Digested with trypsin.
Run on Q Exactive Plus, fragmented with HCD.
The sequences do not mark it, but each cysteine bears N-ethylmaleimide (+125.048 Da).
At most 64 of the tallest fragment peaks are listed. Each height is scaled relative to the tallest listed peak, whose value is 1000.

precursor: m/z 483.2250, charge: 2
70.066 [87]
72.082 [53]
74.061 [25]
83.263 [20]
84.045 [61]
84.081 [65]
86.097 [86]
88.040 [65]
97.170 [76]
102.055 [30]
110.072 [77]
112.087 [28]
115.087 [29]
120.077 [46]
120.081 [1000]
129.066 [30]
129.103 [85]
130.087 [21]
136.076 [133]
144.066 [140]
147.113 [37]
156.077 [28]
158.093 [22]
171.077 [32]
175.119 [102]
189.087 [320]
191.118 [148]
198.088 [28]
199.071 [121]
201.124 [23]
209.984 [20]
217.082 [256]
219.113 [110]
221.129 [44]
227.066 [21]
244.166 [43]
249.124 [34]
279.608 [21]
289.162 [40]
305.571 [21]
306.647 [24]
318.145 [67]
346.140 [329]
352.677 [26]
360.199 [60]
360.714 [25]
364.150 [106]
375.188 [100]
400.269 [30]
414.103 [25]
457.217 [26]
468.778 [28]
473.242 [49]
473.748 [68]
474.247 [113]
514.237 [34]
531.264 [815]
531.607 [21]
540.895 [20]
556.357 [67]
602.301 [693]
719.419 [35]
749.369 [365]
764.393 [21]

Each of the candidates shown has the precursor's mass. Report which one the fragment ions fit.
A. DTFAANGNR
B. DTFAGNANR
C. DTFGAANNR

B, peptide DTFAGNANR. Matches (b and y ions) = 8 for A, 10 for B and 8 for C.

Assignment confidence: 0.99
Explained peaks: 74.06 -> T immonium; 88.04 -> a1; 112.09 -> R-NH3 immonium; 120.08 -> F immonium; 129.07 -> internal AG; 158.09 -> y1-NH3; 175.12 -> y1; 189.09 -> a2; 191.12 -> internal FA-CO; 199.07 -> b2-H2O; 217.08 -> b2; 219.11 -> internal FA; 221.13 -> internal TF-CO; 249.12 -> internal TF; 289.16 -> y2; 346.14 -> b3-H2O; 360.20 -> y3; 364.15 -> b3; 375.19 -> y7(2+); 457.22 -> y4-NH3; 474.25 -> y4; 514.24 -> y5-NH3; 531.26 -> y5; 602.30 -> y6; 749.37 -> y7